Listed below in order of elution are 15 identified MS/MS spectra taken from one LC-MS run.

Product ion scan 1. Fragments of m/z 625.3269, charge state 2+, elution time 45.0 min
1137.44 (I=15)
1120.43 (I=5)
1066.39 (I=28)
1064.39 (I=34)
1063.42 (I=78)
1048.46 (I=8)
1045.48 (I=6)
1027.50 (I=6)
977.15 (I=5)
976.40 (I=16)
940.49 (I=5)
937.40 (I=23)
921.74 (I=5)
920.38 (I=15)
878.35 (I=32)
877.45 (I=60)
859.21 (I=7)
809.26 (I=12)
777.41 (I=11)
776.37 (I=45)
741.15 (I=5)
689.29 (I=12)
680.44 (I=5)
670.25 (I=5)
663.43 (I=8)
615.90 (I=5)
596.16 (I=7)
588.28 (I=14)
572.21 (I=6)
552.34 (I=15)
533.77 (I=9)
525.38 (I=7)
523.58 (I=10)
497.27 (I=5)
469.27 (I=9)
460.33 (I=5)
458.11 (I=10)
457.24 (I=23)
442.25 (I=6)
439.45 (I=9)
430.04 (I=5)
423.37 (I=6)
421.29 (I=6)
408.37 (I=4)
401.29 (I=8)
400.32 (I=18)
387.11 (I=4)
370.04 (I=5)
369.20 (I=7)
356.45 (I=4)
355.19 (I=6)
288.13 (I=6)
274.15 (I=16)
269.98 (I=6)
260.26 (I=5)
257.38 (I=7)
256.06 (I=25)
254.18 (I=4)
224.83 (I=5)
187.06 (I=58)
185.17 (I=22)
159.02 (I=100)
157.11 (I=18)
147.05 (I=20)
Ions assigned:
147.05: y1 +K
400.32: y4 +PGV
457.24: y5 +G
588.28: y6 +M
689.29: y7 +T
776.37: y8 +S
877.45: y9 +T
439.45: y9²⁺
976.40: y10 +V
1063.42: y11 +S
187.06: b2 +SV
274.15: b3 +S
1045.48: y11-H2O
256.06: b3-H2O
355.19: b4-H2O
159.02: a2
777.41: y8 isotope
878.35: y9 isotope
1064.39: y11 isotope
Ranked matches:
* SVSVTSTMGPGVK - 0.99

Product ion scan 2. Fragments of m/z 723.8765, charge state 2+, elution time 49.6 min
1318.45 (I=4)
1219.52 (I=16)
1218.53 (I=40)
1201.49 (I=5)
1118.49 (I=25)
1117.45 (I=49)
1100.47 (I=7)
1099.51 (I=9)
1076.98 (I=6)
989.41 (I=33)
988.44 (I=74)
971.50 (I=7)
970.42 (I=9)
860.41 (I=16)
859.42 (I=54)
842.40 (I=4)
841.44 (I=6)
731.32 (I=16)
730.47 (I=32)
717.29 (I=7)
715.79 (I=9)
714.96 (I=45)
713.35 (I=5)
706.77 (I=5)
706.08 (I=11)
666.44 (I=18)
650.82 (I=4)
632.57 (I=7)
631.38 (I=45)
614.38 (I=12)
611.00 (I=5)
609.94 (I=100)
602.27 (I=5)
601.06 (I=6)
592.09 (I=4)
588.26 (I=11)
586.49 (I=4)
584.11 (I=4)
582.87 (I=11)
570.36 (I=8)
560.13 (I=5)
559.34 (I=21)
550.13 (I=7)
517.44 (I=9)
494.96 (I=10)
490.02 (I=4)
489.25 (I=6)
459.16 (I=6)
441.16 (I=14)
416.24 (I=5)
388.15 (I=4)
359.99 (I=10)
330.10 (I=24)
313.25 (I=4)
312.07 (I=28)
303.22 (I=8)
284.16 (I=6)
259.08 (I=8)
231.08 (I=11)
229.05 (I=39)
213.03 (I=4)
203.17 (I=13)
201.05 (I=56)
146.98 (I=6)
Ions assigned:
146.98: y1 +K
303.22: y2 +R
416.24: y3 +L
517.44: y4 +T
631.38: y5 +N
730.47: y6 +V
859.42: y7 +E
988.44: y8 +E
494.96: y8²⁺
1117.45: y9 +E
559.34: y9²⁺
1218.53: y10 +T
609.94: y10²⁺
666.44: y11²⁺ +L
229.05: b2 +DL
330.10: b3 +T
459.16: b4 +E
588.26: b5 +E
717.29: b6 +E
614.38: y5-NH3
713.35: y6-NH3
841.44: y7-H2O
970.42: y8-H2O
1099.51: y9-H2O
1201.49: y10-NH3
312.07: b3-H2O
441.16: b4-H2O
201.05: a2
714.96: precursor-H2O²⁺
632.57: y5 isotope
731.32: y6 isotope
860.41: y7 isotope
989.41: y8 isotope
1118.49: y9 isotope
1219.52: y10 isotope
Ranked matches:
* DLTEEEVNTLRK - 0.99

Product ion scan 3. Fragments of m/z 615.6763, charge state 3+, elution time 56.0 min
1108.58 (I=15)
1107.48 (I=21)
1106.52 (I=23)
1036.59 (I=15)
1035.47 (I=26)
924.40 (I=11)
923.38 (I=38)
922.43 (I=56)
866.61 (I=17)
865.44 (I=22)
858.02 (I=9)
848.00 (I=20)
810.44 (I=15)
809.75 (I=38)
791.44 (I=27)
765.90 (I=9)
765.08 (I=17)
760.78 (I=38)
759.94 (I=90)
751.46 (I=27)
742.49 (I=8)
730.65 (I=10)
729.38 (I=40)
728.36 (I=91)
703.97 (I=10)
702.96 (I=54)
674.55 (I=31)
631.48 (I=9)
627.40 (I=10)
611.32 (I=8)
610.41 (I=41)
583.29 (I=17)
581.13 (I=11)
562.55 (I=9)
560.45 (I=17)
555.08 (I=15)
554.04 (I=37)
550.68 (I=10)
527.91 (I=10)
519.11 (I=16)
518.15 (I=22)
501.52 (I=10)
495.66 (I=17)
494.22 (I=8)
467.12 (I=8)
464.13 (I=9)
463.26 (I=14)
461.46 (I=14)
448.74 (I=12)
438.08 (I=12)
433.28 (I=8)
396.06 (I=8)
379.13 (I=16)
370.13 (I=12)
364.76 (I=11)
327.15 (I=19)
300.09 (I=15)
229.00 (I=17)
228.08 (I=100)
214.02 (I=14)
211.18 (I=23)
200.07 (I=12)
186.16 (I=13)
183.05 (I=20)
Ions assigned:
728.36: y8
364.76: y8²⁺
865.44: y9 +H
433.28: y9²⁺
922.43: y10 +G
1035.47: y11 +I
1106.52: y12 +A
554.04: y12²⁺
610.41: y13²⁺ +I
674.55: y15²⁺ +GA
702.96: y16²⁺ +G
759.94: y17²⁺ +N
809.75: y18²⁺ +V
228.08: b2 +LN
327.15: b3 +V
810.44: b9
791.44: b18-H2O²⁺
200.07: a2
518.15: y6 or y11²⁺
729.38: y8 isotope
923.38: y10 isotope
1036.59: y11 isotope
1107.48: y12 isotope
Ranked matches:
* LNVNGGAIAIGHPIGASGAR - 0.99

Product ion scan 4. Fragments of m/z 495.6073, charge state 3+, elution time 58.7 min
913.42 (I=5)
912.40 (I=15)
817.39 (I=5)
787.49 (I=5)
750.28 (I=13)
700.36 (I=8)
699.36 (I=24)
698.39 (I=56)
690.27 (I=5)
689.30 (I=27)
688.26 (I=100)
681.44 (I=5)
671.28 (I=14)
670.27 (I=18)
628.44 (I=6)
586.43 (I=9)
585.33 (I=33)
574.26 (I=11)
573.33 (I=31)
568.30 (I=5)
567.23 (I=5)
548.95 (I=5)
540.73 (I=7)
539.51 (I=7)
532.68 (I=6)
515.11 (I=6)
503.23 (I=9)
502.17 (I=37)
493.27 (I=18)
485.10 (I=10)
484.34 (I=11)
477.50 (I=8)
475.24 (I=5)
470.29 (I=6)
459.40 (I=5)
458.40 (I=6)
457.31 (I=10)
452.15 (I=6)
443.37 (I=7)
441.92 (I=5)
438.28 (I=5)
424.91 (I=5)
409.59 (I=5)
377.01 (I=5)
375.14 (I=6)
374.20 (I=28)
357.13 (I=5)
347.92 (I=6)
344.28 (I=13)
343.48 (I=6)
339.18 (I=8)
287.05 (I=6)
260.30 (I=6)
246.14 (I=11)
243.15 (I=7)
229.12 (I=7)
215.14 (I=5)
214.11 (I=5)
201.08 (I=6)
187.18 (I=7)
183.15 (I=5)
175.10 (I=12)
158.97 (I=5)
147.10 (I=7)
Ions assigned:
175.10: y1 +R
246.14: y2 +A
374.20: y3 +Q
502.17: y4 +Q
573.33: y5 +A
688.26: y6 +D
787.49: y7 +V
470.29: b4
585.33: b5 +D
698.39: b6 +L
912.40: b8 +VD
229.12: y2-NH3
339.18: b3-H2O
214.11: a2
375.14: y3 isotope
503.23: y4 isotope
574.26: y5 isotope
586.43: b5 isotope
689.30: y6 isotope
699.36: b6 isotope
913.42: b8 isotope
Ranked matches:
* KIDLDLVDAQQAR - 0.99

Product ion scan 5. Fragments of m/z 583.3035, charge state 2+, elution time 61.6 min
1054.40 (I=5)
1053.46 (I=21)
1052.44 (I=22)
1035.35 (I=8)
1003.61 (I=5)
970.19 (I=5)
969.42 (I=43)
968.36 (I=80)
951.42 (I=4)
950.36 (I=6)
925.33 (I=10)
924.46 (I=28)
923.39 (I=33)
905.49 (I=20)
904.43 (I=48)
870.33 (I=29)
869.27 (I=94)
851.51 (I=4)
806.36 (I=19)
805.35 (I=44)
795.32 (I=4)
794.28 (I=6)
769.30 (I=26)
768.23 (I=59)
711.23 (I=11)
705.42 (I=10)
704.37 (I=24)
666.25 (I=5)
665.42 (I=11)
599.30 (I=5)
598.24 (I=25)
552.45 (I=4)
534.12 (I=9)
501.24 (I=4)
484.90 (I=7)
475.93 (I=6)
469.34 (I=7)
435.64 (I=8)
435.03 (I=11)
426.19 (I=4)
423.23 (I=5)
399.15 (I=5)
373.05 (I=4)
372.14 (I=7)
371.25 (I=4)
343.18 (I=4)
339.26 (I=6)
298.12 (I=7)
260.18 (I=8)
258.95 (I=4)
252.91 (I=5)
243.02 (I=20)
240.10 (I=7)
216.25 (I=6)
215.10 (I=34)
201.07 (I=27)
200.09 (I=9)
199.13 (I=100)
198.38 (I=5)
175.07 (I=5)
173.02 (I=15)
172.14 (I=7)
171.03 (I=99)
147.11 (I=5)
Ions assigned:
147.11: y1 +K
260.18: y2 +L
423.23: y3 +Y
665.42: y5 +LE
794.28: y6 +E
923.39: y7 +E
1052.44: y8 +E
243.02: b2 +IE
372.14: b3 +E
501.24: b4 +E
534.12: y4-H2O
1035.35: y8-NH3
215.10: a2
666.25: y5 isotope
Ranked matches:
* IEEELEYLK - 0.90

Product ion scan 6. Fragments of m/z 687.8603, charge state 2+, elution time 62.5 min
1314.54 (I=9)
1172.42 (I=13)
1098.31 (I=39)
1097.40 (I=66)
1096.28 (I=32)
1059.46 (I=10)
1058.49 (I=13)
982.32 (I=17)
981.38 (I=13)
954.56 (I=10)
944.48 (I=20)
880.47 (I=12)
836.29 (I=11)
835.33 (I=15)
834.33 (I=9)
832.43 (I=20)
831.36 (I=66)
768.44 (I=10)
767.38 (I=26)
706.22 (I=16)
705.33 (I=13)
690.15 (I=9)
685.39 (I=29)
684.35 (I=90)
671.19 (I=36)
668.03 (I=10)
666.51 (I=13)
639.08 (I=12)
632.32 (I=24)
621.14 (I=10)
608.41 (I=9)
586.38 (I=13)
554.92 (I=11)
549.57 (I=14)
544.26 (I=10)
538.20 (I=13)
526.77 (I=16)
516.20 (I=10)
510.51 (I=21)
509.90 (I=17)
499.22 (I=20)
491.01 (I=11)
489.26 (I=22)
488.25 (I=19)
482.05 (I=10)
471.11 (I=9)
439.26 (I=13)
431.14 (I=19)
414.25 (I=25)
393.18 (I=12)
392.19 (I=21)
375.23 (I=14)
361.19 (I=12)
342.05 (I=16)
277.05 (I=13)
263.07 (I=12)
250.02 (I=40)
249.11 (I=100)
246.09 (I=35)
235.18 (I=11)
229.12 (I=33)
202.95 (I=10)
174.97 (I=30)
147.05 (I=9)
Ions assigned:
147.05: y1 +K
246.09: y2 +V
375.23: y3 +E
488.25: y4 +L
684.35: y6 +PV
831.36: y7 +M[Oxidation]
944.48: y8 +I
1058.49: y9 +N
202.95: b2 +AM
431.14: b4 +NN
544.26: b5 +I
229.12: y2-NH3
174.97: a2
516.20: a5
685.39: y6 isotope
832.43: y7 isotope
1059.46: y9 isotope
Ranked matches:
* AMNNIM[Oxidation]PVLEVK - 0.99

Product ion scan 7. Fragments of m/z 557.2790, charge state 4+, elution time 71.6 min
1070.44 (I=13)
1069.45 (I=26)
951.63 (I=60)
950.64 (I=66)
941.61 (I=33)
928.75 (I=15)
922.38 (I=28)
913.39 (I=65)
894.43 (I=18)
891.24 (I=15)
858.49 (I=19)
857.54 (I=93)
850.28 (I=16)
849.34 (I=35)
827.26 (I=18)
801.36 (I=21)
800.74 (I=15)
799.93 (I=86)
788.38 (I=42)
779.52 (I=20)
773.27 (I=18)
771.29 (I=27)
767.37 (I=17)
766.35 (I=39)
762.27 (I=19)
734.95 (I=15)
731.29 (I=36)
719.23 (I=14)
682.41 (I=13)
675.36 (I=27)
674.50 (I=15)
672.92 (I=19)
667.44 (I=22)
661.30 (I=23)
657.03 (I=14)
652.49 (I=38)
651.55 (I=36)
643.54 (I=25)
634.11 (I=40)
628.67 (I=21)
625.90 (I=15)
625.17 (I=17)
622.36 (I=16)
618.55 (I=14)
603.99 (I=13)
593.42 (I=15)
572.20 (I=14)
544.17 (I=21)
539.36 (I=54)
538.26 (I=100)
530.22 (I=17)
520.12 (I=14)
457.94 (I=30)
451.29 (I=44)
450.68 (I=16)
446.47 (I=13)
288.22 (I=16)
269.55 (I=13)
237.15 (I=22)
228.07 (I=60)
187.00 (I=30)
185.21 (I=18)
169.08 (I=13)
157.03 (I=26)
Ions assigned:
288.22: y2 +LR
451.29: y3 +Y
538.26: y4 +S
766.35: y6 +DL
913.39: y7 +F
1069.45: y9 +GV
603.99: y10²⁺ +H
771.29: y13²⁺ +PTH
799.93: y14²⁺ +G
857.54: y15²⁺ +D
572.20: y15³⁺
922.38: y16²⁺ +E
950.64: y17²⁺ +G
634.11: y17³⁺
228.07: b3 +GGI
731.29: b15²⁺
788.38: b16²⁺ +D
157.03: y1-H2O
779.52: b16-H2O²⁺
767.37: y6 isotope
1070.44: y9 isotope
Ranked matches:
* GGIVGEDGPTHHGVFDLSYLR - 0.99

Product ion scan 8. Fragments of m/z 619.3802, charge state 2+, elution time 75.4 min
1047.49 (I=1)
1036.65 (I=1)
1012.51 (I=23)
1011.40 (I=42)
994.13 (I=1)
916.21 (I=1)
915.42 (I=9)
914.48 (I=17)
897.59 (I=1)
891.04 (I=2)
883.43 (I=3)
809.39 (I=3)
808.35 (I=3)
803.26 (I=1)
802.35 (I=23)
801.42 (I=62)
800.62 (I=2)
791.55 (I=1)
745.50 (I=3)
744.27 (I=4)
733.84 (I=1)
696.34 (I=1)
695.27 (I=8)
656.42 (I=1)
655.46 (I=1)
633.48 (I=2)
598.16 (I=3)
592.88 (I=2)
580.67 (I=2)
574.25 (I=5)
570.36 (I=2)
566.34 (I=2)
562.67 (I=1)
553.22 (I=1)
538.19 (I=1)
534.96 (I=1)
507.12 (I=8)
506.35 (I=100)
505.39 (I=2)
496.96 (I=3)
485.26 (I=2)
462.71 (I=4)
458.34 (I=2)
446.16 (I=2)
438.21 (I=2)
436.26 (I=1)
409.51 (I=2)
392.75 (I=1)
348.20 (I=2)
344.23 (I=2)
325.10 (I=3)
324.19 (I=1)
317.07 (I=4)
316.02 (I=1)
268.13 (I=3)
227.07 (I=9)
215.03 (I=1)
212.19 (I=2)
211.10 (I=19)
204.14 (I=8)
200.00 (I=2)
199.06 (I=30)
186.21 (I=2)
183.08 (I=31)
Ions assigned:
204.14: y2 +GK
317.07: y3 +I
574.25: y5 +QE
744.27: y7 +GL
801.42: y8 +G
914.48: y9 +L
1011.40: y10 +P
506.35: y10²⁺
227.07: b2 +II
199.06: a2
802.35: y8 isotope
915.42: y9 isotope
1012.51: y10 isotope
Ranked matches:
* IIPLGGLQEIGK - 0.99

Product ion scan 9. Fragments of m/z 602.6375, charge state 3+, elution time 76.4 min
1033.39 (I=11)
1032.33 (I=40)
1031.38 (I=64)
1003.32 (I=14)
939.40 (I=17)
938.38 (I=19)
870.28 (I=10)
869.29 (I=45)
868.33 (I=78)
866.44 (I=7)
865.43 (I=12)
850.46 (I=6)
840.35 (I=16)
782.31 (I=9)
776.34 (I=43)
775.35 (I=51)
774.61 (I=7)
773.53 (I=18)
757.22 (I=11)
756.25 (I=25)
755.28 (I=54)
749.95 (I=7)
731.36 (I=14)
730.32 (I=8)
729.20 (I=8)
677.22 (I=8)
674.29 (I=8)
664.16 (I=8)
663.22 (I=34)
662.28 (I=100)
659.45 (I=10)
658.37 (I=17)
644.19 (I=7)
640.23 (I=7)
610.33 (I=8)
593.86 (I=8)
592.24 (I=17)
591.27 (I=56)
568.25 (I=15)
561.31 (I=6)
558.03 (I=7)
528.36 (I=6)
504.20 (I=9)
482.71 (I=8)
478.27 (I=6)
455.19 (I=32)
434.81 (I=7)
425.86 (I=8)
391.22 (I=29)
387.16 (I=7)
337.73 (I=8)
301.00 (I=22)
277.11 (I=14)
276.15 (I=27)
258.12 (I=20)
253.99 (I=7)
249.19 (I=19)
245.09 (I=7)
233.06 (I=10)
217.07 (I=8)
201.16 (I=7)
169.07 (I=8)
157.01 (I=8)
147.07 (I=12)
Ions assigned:
147.07: y1 +K
276.15: y2 +E
391.22: y3 +D
504.20: y4 +I
591.27: y5 +S
662.28: y6 +A
775.35: y7 +L
938.38: y8 +Y
301.00: b2 +YH
640.23: b5 +PEI
755.28: b6 +D
868.33: b7 +I
434.81: b7²⁺
1031.38: b8 +Y
258.12: y2-H2O
644.19: y6-H2O
592.24: y5 isotope
663.22: y6 isotope
756.25: b6 isotope
869.29: b7 isotope
1032.33: b8 isotope
Ranked matches:
* YHPEIDIYLASIDEK - 0.99

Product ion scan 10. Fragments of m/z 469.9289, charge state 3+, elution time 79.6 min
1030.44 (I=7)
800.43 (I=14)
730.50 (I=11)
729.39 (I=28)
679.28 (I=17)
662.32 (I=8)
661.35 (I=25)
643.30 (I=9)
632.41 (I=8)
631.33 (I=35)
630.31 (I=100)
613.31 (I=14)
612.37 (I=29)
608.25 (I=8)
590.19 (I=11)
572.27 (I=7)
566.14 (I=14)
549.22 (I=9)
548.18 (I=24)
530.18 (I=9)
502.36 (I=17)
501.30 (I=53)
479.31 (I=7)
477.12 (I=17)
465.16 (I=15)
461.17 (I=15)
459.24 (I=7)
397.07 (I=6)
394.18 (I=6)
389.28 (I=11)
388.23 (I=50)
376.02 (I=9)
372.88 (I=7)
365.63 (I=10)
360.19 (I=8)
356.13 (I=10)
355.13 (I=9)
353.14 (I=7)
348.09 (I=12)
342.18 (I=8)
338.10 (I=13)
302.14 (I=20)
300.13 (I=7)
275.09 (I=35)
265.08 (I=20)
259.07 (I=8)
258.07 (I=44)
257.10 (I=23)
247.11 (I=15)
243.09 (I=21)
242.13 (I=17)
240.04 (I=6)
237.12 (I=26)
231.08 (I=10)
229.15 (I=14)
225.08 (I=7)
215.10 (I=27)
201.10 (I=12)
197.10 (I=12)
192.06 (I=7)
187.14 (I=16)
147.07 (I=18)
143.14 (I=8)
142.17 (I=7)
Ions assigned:
147.07: y1 +K
275.09: y2 +Q
388.23: y3 +L
501.30: y4 +L
630.31: y5 +E
729.39: y6 +V
800.43: y7 +A
465.16: y8²⁺ +E
1030.44: y9 +T
215.10: b2 +IT
479.31: b4 +YT
240.04: b4²⁺
608.25: b5 +E
679.28: b6 +A
257.10: y2-H2O
258.07: y2-NH3
612.37: y5-H2O
197.10: b2-H2O
360.19: b3-H2O
461.17: b4-H2O
590.19: b5-H2O
187.14: a2
389.28: y3 isotope
502.36: y4 isotope
730.50: y6 isotope
Ranked matches:
* ITYTEAVELLQK - 0.99

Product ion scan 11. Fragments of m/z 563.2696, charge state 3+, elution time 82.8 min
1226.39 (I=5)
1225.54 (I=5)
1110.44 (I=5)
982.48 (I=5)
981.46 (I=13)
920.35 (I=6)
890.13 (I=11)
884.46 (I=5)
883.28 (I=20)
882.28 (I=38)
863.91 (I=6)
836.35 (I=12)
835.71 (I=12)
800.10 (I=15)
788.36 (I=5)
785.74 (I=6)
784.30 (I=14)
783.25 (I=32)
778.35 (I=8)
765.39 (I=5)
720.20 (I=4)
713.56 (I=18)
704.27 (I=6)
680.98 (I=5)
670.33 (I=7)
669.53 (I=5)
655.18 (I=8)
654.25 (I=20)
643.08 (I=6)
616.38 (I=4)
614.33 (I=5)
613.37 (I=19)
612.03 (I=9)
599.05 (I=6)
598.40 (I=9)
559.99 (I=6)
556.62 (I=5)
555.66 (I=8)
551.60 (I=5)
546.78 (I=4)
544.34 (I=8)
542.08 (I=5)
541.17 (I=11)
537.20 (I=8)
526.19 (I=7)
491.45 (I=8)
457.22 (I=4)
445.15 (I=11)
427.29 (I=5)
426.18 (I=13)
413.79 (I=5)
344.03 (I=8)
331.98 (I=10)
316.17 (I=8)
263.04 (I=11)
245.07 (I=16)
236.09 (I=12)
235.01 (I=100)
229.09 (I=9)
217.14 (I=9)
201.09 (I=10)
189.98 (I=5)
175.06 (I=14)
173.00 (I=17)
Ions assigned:
175.06: y1 +R
426.18: y3 +NH
541.17: y4 +D
654.25: y5 +L
783.25: y6 +E
882.28: y7 +V
981.46: y8 +V
491.45: y8²⁺
1110.44: y9 +E
555.66: y9²⁺
1225.54: y10 +D
613.37: y10²⁺
713.56: y12²⁺ +SL
263.04: b2 +DF
765.39: y6-H2O
546.78: y9-H2O²⁺
704.27: y12-H2O²⁺
245.07: b2-H2O
331.98: b3-H2O
445.15: b4-H2O
788.36: b7-H2O
235.01: a2
427.29: y3 isotope
542.08: y4 isotope
655.18: y5 isotope
784.30: y6 isotope
883.28: y7 isotope
982.48: y8 isotope
1226.39: y10 isotope
Ranked matches:
* DFSLDEVVELDNHR - 0.99

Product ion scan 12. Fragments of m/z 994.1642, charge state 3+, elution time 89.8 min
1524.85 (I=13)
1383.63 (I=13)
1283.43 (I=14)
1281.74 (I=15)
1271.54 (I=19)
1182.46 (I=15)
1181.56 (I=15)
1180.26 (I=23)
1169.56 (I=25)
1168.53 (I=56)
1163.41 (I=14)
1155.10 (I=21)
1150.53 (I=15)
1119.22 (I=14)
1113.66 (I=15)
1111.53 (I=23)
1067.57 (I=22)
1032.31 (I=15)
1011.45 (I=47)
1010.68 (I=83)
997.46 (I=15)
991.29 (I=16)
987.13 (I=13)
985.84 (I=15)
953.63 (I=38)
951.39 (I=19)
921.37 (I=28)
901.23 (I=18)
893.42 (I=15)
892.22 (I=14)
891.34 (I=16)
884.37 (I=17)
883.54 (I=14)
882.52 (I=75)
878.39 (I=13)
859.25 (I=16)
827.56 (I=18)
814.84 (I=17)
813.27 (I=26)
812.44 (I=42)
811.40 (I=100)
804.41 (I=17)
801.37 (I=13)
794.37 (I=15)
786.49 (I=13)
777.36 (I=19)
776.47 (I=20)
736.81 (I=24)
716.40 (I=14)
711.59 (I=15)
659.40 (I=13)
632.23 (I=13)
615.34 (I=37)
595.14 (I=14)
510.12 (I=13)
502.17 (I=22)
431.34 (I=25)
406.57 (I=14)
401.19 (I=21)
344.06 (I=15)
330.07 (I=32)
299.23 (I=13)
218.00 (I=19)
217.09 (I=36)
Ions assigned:
431.34: y4
502.17: y5 +A
615.34: y6 +I
811.40: y8 +PV
882.52: y9 +A
953.63: y10 +A
1010.68: y11 +G
1111.53: y12 +T
1168.53: y13 +G
1383.63: y16 +GGT
786.49: y18²⁺ +MG
814.84: y19²⁺ +G
901.23: y21²⁺ +TA
217.09: b2 +SE
330.07: b3 +L
401.19: b4 +A
1067.57: b10
985.84: b21²⁺
794.37: y8-NH3
1150.53: y13-H2O
1281.74: b12 or y28-H2O²⁺
812.44: y8 isotope
883.54: y9 isotope
1169.56: y13 isotope
Ranked matches:
* SELAGTDM[Oxidation]VFITAGMGGGTGTGAAPVIANVAK - 0.99

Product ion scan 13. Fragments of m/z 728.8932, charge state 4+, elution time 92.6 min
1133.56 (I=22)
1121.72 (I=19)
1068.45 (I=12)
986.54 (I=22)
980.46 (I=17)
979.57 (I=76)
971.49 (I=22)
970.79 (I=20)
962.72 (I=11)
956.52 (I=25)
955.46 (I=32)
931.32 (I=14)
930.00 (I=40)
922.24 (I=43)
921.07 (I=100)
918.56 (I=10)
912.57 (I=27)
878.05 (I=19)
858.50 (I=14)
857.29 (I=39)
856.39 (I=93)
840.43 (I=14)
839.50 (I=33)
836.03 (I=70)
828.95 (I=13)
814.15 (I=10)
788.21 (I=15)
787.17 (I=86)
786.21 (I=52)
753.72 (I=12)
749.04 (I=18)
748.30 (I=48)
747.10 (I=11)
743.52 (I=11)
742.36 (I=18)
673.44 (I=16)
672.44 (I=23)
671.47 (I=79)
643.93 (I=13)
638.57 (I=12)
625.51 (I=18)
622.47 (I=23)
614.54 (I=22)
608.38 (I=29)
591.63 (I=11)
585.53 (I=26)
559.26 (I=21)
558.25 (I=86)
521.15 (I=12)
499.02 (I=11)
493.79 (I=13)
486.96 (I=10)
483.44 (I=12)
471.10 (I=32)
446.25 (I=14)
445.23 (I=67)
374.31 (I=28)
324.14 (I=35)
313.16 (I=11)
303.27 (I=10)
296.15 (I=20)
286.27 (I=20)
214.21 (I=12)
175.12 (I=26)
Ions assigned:
175.12: y1 +R
303.27: y2 +Q
374.31: y3 +A
445.23: y4 +A
558.25: y5 +I
671.47: y6 +L
742.36: y7 +A
856.39: y8 +N
955.46: y9 +V
787.17: b7
836.03: b16²⁺
930.00: b18²⁺ +TS
979.57: b19²⁺ +V
1121.72: b22²⁺ +VNA
748.30: b22³⁺
921.07: b18-H2O²⁺
786.21: y16²⁺ or b15²⁺
446.25: y4 isotope
559.26: y5 isotope
672.44: y6 isotope
743.52: y7 isotope
788.21: b7 isotope
857.29: y8 isotope
956.52: y9 isotope
Ranked matches:
* LSTDKLEAHYLAGGDVTSVVNALIAAQR - 0.99

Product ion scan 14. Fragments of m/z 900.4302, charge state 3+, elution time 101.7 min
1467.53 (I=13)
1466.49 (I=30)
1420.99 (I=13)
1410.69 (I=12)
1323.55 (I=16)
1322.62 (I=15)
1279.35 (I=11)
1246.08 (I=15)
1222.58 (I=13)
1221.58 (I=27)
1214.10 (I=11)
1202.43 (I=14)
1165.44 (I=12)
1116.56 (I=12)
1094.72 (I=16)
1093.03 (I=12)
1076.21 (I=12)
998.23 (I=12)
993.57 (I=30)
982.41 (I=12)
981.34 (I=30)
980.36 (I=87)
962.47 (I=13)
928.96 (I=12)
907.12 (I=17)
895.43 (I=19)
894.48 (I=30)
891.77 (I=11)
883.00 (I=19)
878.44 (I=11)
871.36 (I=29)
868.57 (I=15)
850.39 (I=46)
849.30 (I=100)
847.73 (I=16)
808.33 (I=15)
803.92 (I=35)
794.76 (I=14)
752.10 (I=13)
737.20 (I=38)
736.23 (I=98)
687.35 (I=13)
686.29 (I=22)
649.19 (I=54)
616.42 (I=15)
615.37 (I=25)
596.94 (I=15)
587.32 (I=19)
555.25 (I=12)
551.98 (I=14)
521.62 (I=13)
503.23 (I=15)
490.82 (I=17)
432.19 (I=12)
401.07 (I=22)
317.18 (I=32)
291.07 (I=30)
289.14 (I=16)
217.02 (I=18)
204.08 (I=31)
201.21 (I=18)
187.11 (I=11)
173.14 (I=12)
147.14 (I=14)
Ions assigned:
147.14: y1 +K
204.08: y2 +G
291.07: y3 +S
649.19: y7
736.23: y8 +S
849.30: y9 +L
980.36: y10 +M
490.82: y10²⁺
1093.03: y22²⁺
401.07: b4
686.29: b7 +DVA
871.36: b9 +NA
803.92: b16²⁺
962.47: y10-H2O
794.76: b16-H2O²⁺
894.48: precursor-H2O³⁺
737.20: y8 isotope
850.39: y9 isotope
981.34: y10 isotope
Ranked matches:
* AEVTDVANAIYDGTDAIMLSGETASGK - 0.99

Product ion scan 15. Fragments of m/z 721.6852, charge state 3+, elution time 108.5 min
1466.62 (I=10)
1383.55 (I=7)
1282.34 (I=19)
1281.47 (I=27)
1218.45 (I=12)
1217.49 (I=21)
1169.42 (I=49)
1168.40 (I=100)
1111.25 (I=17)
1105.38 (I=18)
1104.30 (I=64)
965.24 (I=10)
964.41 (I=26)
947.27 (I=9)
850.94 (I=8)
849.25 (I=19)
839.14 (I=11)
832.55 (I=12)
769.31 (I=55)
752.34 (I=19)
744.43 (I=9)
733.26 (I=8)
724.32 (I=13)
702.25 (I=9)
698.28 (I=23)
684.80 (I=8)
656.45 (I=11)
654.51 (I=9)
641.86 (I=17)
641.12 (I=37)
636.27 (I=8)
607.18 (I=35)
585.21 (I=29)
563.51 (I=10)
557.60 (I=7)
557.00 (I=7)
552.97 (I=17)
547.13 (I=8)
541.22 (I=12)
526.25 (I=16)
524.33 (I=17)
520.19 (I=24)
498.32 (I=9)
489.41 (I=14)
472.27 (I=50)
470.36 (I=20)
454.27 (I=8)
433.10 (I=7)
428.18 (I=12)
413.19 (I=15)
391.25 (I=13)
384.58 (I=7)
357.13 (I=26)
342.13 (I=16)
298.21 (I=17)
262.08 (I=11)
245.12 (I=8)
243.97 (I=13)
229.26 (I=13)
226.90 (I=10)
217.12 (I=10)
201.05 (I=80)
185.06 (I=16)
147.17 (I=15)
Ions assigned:
147.17: y1 +K
262.08: y2 +D
391.25: y3 +E
520.19: y4 +E
607.18: y5 +S
849.25: y7 +EL
964.41: y8 +D
1111.25: y9 +M[Oxidation]
1168.40: y10 +G
1281.47: y11 +L
641.12: y11²⁺
733.26: y13²⁺ +AI
357.13: b3 +DLQ
472.27: b4 +D
585.21: b5 +I
698.28: b6 +I
769.31: b7 +A
498.32: b9²⁺ +IL
243.97: y2-H2O
702.25: y6-H2O
947.27: y8-NH3
547.13: y9-H2O²⁺
724.32: y13-H2O²⁺
454.27: b4-H2O
752.34: b7-NH3
489.41: b9-H2O²⁺
201.05: a2
965.24: y8 isotope
1169.42: y10 isotope
1282.34: y11 isotope
Ranked matches:
* DLQDIIAILGM[Oxidation]DELSEEDK - 0.99

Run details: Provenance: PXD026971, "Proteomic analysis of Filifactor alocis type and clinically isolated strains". Sample source (organism): Filifactor alocis. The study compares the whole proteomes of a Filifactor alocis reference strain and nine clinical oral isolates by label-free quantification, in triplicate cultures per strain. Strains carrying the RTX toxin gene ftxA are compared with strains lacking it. Conditions of this sample: material: cells; medium: fastidious anaerobe agar; time: 3 days; extract: tryptic digest (PreOmics iST). Enzymatic digestion was performed using trypsin. For these measurements the instrument was Orbitrap Fusion and fragmentation was done by HCD. MS2 resolution: low (0.5 m/z tolerance).